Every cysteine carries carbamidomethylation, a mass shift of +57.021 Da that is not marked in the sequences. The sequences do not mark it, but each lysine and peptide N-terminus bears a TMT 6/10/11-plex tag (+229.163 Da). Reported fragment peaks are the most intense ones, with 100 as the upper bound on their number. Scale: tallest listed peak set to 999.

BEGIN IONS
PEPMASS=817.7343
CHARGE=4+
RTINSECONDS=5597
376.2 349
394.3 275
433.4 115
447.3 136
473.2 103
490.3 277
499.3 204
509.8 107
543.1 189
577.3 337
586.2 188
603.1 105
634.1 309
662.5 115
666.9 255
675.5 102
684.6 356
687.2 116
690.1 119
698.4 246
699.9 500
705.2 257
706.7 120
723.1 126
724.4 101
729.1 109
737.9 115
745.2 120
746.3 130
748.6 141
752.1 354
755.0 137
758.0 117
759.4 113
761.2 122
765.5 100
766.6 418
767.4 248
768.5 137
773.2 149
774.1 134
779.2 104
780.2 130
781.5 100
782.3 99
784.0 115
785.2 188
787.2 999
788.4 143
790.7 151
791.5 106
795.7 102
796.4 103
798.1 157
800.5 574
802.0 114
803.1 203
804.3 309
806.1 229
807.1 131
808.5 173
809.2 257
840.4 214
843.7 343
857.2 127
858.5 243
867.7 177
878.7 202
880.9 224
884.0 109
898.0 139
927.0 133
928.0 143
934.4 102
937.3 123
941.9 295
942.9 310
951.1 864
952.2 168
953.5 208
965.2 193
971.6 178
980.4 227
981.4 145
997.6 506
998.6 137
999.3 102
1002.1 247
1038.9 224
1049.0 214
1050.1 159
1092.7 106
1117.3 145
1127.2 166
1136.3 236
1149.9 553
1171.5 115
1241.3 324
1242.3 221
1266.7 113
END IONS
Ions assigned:
376.2: y1
473.2: y3-NH3
490.3: y3
577.3: y4
684.6: y12 2+
748.6: y13 2+
787.2: b12 2+ or y6
796.4: b5
843.7: b13 2+
951.1: b15 2+
997.6: y8
998.6: y8 13C
1049.0: b17 2+
1092.7: b18 2+
1136.3: b19 2+
1241.3: b21 2+
Ranking:
- ILVQLSPHDNLILSQPVSSPLPLSGGK (prob. 99%)
Elemental formula: C143[13C]8H253N35[15N]2O42 | Theoretical neutral mass: 3266.9008 Da | Matched intensity: 26% | Bonds covered: 11 of 26 | Source protein: C-myc promoter-binding protein (DENND4A, Q7Z401) | Protein positions: 366-392 | Measured neutral mass: 3266.908 Da

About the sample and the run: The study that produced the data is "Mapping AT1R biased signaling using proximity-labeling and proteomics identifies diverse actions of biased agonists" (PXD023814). Taxonomy: Homo sapiens. Proteins were proteolysed with trypsin. Fragmentation used: CID. Fragments were measured at unit resolution, so match them within 0.5 m/z.